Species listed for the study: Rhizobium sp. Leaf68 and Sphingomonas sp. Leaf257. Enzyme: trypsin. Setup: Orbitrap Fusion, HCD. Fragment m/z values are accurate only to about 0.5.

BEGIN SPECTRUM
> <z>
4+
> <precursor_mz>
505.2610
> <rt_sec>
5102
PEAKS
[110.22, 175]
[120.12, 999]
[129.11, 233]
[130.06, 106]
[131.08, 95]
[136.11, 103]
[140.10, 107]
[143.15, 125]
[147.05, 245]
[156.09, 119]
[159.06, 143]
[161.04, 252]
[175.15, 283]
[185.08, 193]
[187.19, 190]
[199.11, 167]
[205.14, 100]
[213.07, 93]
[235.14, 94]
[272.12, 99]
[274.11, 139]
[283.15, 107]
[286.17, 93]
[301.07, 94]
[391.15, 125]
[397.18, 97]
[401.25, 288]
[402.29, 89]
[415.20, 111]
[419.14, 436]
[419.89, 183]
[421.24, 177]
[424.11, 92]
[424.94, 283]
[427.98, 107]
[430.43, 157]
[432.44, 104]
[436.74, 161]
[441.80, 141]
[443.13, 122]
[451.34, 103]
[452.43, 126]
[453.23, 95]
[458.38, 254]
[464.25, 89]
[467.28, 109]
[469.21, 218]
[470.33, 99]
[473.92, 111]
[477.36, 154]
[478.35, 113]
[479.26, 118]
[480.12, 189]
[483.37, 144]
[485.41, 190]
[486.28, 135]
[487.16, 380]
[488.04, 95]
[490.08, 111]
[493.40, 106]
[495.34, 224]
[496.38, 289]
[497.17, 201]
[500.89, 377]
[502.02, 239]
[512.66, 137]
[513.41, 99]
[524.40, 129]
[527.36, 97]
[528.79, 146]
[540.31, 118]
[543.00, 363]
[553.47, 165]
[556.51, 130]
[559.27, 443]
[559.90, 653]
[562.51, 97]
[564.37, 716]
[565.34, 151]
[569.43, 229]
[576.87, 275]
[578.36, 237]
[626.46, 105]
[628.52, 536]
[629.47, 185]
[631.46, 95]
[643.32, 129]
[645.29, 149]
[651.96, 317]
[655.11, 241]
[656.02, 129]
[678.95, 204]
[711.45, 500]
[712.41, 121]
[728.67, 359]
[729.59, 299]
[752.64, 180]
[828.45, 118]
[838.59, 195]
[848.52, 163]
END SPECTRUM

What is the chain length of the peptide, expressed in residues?
Peptide length = 17 residues.

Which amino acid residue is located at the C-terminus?
The residue is arginine (R).

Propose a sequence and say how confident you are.
QTIGDFTHAAQHFYLLR (confidence 0.99)

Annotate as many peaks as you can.
110.22 [H immonium]; 120.12 [F immonium]; 136.11 [Y immonium]; 175.15 [y1]; 401.25 [y3]; 402.29 [y3 isotope]; 500.89 [parent-H2O++++]; 524.40 [y8++]; 559.90 [y9++]; 564.37 [y4]; 565.34 [y4 isotope]; 628.52 [y10++]; 678.95 [y11++]; 711.45 [y5]; 712.41 [y5 isotope]; 752.64 [y12++]; 838.59 [y14++]; 848.52 [y6]